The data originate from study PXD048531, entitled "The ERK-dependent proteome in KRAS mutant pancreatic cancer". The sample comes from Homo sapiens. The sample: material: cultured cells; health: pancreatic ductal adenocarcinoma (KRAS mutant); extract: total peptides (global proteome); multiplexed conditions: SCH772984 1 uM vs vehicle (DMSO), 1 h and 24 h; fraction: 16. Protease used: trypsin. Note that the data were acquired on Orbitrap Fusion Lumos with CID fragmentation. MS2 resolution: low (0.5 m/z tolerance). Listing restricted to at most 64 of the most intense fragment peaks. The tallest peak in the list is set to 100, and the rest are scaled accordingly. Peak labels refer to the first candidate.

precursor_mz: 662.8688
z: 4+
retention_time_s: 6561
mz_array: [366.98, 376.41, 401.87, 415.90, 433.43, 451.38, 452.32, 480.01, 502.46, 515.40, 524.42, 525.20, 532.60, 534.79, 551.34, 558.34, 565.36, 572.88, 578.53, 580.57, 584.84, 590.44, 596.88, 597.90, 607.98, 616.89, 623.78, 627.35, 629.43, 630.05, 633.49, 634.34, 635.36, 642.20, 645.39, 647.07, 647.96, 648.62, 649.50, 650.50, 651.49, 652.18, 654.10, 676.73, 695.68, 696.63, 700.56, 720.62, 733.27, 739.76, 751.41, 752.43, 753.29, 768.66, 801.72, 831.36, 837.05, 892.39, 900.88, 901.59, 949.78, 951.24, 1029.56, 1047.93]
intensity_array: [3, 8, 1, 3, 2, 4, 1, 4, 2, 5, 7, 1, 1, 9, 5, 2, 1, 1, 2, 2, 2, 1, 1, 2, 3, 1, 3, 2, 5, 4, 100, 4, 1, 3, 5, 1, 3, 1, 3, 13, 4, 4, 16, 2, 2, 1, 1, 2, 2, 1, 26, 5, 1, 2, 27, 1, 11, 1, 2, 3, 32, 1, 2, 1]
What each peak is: a1 or b4²⁺ at 376.41, y14³⁺ at 534.79, b2 at 551.34, y17³⁺ at 633.49, b3 at 650.50, b3 isotope at 651.49, b4 at 751.41, b4 isotope at 752.43, y14²⁺ at 801.72, y15²⁺ at 837.05, y16²⁺ at 900.88, y17²⁺ at 949.78
Assignment: [TMTpro]-VFVTPQAPLEAIQAYLAGHYR
Estimated confidence: fairly confident
Also possible: -
Molecular formula: C118[13C]7H191N29[15N]2O32 | Calculated monoisotopic mass: 2647.4447 Da | Protein: E3 ubiquitin-protein ligase RNF213 (RNF213, Q63HN8) | Location: 1948-1968 | Species: Homo sapiens | Neutral mass: 2647.446 Da